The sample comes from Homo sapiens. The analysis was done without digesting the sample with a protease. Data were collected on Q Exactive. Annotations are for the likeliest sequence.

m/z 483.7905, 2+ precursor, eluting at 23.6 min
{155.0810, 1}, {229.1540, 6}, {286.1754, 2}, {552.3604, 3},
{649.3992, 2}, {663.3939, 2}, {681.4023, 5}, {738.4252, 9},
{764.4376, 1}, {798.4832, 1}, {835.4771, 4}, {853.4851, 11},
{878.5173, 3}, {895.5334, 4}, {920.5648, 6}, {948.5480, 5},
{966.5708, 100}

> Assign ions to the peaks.
mz,ion
229.1540,y2
286.1754,y3
552.3604,b5
663.3939,b6-H2O
681.4023,b6
738.4252,b7
798.4832,y7
835.4771,b8
895.5334,y8
966.5708,parent

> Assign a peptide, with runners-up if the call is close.
1. APRVKEGPL (99%)

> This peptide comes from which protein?
ETS-related transcription factor Elf-4 (ELF4, Q99607), residues 533 to 541.

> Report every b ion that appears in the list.
b5, b6, b7 and b8.

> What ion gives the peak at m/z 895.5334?
The peak at m/z 895.5334 is assigned to y8, which represents the last 8 residues (PRVKEGPL), charge 1+.